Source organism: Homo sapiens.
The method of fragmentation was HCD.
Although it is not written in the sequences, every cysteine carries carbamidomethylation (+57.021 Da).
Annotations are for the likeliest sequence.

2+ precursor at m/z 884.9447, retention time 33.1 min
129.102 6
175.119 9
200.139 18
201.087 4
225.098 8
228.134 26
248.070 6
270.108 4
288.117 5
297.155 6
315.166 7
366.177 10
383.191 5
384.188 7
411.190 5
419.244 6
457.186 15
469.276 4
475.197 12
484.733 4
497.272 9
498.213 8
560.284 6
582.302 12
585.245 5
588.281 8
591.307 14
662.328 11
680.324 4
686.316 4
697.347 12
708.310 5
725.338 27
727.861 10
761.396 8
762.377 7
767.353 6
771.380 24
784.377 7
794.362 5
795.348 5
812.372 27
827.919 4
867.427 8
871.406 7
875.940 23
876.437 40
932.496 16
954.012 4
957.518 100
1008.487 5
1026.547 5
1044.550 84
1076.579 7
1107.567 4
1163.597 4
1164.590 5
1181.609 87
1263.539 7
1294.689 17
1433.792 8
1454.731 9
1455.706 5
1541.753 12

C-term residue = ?
Arginine (R)

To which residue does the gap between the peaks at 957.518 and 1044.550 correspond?
The match is serine (S): gap 87.032, residue mass 87.032.

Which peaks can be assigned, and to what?
  175.119 y(1)
  200.139 a(2)
  225.098 HS internal
  228.134 b(2)
  248.070 SC internal
  297.155 b(3)-H2O
  315.166 b(3)
  419.244 y(3)
  457.186 b(4)-H2O
  475.197 b(4)
  498.213 SCIH internal
  560.284 a(5)
  582.302 y(10)-H2O^2+
  588.281 b(5)
  591.307 y(10)^2+
  662.328 y(5)
  697.347 a(6)
  708.310 b(6)-NH3
  725.338 b(6)
  727.861 y(12)^2+
  761.396 y(6)
  762.377 y(13)-H2O^2+
  771.380 y(13)^2+
  784.377 a(7)
  794.362 b(7)-H2O
  795.348 b(7)-NH3
  812.372 b(7)
  827.919 y(14)^2+
  875.940 precursor-H2O^2+
  876.437 precursor-NH3^2+
  957.518 y(8)
  1008.487 b(9)
  1026.547 y(9)-H2O
  1044.550 y(9)
  1107.567 b(10)
  1163.597 y(10)-H2O
  1164.590 y(10)-NH3
  1181.609 y(10)
  1294.689 y(11)
  1454.731 y(12)
  1541.753 y(13)

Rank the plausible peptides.
NLSCIHSPVVNELMR
Estimated confidence: 99%

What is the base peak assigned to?
The ion observed at m/z 957.518 is y(8). It represents the last 8 residues (PVVNELMR), charge 1+.